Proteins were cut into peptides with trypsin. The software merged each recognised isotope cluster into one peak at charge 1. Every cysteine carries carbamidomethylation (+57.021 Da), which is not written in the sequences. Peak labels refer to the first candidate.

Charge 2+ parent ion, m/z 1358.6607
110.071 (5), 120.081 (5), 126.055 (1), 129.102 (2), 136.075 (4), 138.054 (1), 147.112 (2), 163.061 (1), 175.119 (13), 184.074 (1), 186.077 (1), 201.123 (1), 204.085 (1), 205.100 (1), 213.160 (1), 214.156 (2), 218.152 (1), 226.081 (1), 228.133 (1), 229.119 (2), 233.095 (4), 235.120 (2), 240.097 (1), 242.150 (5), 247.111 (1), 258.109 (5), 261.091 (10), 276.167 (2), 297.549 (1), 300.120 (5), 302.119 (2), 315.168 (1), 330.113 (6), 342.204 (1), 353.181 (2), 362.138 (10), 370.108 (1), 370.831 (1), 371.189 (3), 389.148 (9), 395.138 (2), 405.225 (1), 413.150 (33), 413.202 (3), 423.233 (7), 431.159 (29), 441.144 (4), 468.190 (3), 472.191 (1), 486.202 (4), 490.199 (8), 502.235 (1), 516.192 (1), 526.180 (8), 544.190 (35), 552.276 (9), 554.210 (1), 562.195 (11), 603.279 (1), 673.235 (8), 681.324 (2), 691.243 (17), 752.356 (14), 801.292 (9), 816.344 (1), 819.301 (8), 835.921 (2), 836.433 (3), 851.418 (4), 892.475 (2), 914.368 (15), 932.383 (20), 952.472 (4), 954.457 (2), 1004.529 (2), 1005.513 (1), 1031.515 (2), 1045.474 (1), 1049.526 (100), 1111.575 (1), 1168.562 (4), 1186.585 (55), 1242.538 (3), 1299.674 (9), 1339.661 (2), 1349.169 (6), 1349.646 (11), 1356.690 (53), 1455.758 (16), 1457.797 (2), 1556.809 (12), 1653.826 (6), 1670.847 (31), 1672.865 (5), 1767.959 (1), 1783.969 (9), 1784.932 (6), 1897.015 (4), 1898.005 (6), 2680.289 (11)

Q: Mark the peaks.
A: y1 +R (175.119), y2 +T (276.167), y3 +F (423.233), y4 +E (552.276), y5 +E (681.324), y6 +A (752.356), y7 +V (851.418), y8 +T (952.472), y9 +P (1049.526), y10 +H (1186.585), y11 +I (1299.674), y12 +G (1356.690), y13 +V (1455.758), y14 +T (1556.809), y15 +N (1670.847), y15(2+) (835.921), y16(2+) +I (892.475), y17 +L (1897.015), y3-H2O (405.225), y9-H2O (1031.515), y10-H2O (1168.562), y12-NH3 (1339.661), y15-NH3 (1653.826), y18-NH3(2+) (1004.529), int. TV (201.123), int. TM-CO (205.100), int. QL-CO (214.156), int. IN (228.133), int. TM (233.095), int. HP (235.120), int. EQ-H2O (240.097), int. QL (242.150), int. EQ (258.109), int. ME (261.091), int. NTV (315.168), int. TME (362.138), int. MEQ (389.148), int. TMEQ (490.199), int. MEQL (502.235), immonium H (110.071), immonium F (120.081), y17 iso1 (1898.005)

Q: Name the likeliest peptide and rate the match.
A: CGITMEQLINTVGIHPTVAEEFTR
Reliability: 90%

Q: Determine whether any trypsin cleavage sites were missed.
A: No missed cleavages.

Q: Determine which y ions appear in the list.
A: y1, y2, y3, y4, y5, y6, y7, y8, y9, y10, y11, y12, y13, y14, y15, y16 and y17.

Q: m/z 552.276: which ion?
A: m/z 552.276 is assigned as y4, that is, the last 4 residues (EFTR), charge 1+.

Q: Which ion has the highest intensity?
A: That's y9 at m/z 1049.526, in other words the last 9 residues (PTVAEEFTR), charge 1+.